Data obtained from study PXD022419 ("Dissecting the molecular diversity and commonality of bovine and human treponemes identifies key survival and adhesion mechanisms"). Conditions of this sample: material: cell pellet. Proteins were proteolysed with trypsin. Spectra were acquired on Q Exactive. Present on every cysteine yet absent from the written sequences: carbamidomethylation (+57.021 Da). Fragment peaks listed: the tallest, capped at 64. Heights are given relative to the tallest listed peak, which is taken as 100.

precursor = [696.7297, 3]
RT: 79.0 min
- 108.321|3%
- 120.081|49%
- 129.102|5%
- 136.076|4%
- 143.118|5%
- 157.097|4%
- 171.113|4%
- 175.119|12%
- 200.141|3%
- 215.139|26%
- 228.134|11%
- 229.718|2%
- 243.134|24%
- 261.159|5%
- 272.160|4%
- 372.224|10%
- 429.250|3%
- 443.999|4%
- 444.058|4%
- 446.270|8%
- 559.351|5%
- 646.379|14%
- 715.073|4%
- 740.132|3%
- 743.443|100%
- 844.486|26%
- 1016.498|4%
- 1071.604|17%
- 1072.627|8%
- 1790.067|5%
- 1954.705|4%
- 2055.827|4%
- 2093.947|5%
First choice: IELNSSLFLGGLTPSLGTLR
P(correct): 0.90
PTMs: none; Calculated mass: 2087.1627 Da; Precursor error: +2.2 ppm; Share of listed intensity explained: 83%; Backbone bonds with an ion: 8 of 19; From protein: PF03932 family protein CutC (cutC, A0A0B7GXN4); Location: 27-46; Residues whose order the peaks leave open: I1-E2, L3-L9, G10-L12, G17-L19
Fragment annotation:
743.443  y(7)
120.081  imm F
844.486  y(8)
215.139  a(2)
243.134  b(2)
1071.604  y(11)
646.379  y(6)
175.119  y(1)
228.134  internal-LN
372.224  y(7)^2
446.270  y(4)
261.159  internal-LF
143.118  internal-LG-CO
559.351  y(5)
272.160  internal-GLT
171.113  internal-LG
429.250  y(4)-NH3